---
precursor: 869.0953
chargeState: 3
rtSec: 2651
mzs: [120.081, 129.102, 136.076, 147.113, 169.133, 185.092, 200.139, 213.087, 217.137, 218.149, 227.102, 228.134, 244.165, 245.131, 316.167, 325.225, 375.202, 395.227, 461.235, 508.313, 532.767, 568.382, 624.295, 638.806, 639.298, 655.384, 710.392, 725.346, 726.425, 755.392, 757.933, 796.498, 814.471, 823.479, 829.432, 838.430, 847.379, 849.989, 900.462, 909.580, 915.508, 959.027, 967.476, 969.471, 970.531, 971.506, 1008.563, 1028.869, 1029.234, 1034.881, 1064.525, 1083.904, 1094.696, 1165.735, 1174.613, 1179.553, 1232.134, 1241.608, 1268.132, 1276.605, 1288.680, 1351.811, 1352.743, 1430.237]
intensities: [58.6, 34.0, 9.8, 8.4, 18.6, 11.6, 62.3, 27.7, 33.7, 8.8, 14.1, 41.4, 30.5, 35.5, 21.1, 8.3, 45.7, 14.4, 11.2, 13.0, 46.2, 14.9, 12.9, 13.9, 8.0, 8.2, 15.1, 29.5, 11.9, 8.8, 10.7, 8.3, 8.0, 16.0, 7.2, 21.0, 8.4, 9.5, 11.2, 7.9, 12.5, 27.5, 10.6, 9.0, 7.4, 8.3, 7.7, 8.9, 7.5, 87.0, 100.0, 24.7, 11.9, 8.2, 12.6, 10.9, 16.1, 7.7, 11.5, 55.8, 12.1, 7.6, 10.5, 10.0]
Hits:
1) LMAPSPIIFACANPDPEITYQDAK [confident]
Molecular formula: C117H181N27O36S2; Monoisotopic mass: 2604.2604 Da; Precursor error: +1.4 ppm; Cleavages seen: 14 of 23; Protein: Malate dehydrogenase (Oxaloacetate-decarboxylating) (NADP(+)) (Amuc_2106, B2UPN7); Location: 273-296; Residues the ladder does not order: L1-M2, P4-I7, F9-N13, Q21-D22
Peak labels: 120.081 immonium F, 129.102 y1-H2O, 136.076 immonium Y, 147.113 y1, 185.092 internal PS, 200.139 y2-H2O, 213.087 internal PD, 217.137 a2, 218.149 y2, 227.102 internal PE, 245.131 b2, 316.167 b3, 395.227 internal PSPI, 461.235 y4, 508.313 internal PSPII, 532.767 y9²⁺, 624.295 y5, 638.806 y11²⁺, 655.384 internal PSPIIF, 710.392 b7, 725.346 y6, 823.479 b8, 838.430 y7, 967.476 y8, 1064.525 y9, 1179.553 y10, 1276.605 y11

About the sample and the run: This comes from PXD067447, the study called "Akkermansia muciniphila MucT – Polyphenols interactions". This sample is of Akkermansia muciniphila ATCC BAA-835 origin. Conditions of this sample: strain: MucT (ATCC BAA-835); material: cells; medium: basal medium; treatment: vehicle control; time: 21 h. Cleavage enzyme: trypsin. Tandem mass spectra were obtained on Orbitrap Exploris 480 by means of HCD fragmentation.